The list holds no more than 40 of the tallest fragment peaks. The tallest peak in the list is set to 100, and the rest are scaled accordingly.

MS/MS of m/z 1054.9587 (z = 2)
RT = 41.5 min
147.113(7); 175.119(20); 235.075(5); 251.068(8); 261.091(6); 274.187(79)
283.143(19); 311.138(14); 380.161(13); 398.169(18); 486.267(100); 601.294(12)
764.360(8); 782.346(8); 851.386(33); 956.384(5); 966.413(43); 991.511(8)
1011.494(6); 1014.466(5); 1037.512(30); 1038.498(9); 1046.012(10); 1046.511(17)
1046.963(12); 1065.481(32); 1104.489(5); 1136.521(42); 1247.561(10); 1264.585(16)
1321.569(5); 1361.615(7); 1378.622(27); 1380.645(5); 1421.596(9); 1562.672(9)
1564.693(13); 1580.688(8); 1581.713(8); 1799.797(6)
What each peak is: {"175.119": "y1 +R", "274.187": "y2 +V", "486.267": "y4 +PD", "601.294": "y5 +D", "764.360": "y6 +Y", "851.386": "y7 +S", "966.413": "y8 +D", "1065.481": "y9 +V", "1136.521": "y10 +A", "1264.585": "y11 +Q", "1378.622": "y12 +N", "1564.693": "y13 +W", "311.138": "b2 +YF", "398.169": "b3 +S", "1247.561": "y11-NH3", "1361.615": "y12-NH3", "380.161": "b3-H2O", "283.143": "a2", "235.075": "internal-SM[Oxidation]"}
Top hit: YFSM[Oxidation]WNQAVDSYDPDVR, very strong
Mods: oxidation on M4
Molecular formula: C94H129N23O31S
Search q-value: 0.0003
Order not shown by the fragments: Y1-F2, P14-D15

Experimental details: Digestion protease: trypsin. Run on Orbitrap Fusion, fragmented with HCD.